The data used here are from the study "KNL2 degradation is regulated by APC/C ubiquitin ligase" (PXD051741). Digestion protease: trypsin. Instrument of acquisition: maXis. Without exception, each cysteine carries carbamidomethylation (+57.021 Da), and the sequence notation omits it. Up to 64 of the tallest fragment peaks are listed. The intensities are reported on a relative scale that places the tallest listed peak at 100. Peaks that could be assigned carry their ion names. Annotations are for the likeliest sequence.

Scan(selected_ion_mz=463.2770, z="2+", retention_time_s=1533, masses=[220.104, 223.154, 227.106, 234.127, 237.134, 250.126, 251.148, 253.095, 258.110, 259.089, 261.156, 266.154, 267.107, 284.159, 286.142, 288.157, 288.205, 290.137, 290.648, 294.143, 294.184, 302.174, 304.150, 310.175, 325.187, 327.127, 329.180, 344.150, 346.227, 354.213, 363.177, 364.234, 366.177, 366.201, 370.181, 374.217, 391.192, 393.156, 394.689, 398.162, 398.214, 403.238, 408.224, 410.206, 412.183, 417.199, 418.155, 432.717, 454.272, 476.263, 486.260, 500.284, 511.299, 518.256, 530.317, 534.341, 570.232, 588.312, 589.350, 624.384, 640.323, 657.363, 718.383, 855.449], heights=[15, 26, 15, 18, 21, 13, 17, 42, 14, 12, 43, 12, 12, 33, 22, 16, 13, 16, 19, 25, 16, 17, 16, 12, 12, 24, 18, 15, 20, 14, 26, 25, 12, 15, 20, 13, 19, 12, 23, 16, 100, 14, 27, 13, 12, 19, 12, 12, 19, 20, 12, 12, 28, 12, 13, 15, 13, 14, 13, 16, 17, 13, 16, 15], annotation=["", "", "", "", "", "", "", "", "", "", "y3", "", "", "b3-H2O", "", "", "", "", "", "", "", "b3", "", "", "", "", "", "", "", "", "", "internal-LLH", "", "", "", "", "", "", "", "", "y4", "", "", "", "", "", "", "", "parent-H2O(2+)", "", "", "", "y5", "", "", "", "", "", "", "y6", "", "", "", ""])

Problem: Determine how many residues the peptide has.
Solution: Peptide length = 9 residues.

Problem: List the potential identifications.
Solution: STLLLHGGK
Assignment confidence: 98%

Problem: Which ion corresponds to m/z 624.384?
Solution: m/z 624.384 is due to y6, that is, the last 6 residues (LLHGGK), charge 1+.